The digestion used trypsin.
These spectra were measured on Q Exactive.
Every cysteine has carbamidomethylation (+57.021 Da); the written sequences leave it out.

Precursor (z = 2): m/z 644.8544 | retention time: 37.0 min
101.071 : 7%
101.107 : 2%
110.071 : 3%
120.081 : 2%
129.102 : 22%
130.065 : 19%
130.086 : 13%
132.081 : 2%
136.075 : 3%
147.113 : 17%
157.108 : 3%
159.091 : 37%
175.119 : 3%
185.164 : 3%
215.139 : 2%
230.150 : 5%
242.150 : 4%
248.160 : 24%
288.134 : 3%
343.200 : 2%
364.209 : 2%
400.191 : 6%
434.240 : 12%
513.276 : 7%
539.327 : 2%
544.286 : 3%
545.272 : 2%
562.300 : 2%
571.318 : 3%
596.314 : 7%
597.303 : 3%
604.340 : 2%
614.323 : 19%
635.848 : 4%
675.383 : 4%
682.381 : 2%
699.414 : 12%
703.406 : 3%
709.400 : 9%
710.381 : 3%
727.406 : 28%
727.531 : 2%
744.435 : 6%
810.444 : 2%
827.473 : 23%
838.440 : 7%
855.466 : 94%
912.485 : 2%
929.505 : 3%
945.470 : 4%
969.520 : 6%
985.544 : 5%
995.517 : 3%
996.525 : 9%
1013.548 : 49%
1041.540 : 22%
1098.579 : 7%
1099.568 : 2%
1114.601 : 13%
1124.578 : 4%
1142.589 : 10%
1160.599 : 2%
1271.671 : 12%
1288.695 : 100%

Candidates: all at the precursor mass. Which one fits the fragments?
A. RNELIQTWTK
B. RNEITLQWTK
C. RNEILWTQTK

The answer is B, RNEITLQWTK. A count of matched b and y ions gives 8 for A, 13 for B and 6 for C.

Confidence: 99%
Annotation:
101.071 → immonium Q
101.107 → immonium K
129.102 → y1-H2O
130.086 → y1-NH3
147.113 → y1
159.091 → immonium W
215.139 → internal IT
230.150 → y2-H2O
242.150 → internal LQ
248.160 → y2
288.134 → internal WT
364.209 → b6++
400.191 → b3
434.240 → y3
513.276 → b4
544.286 → y4-H2O
545.272 → y4-NH3
562.300 → y4
596.314 → b5-H2O
597.303 → b5-NH3
614.323 → b5
635.848 → precursor-H2O++
675.383 → y5
699.414 → a6
709.400 → b6-H2O
710.381 → b6-NH3
727.406 → b6
827.473 → a7
838.440 → b7-NH3
855.466 → b7
1013.548 → a8
1041.540 → b8
1114.601 → y9-H2O
1124.578 → b9-H2O
1142.589 → b9
1288.695 → precursor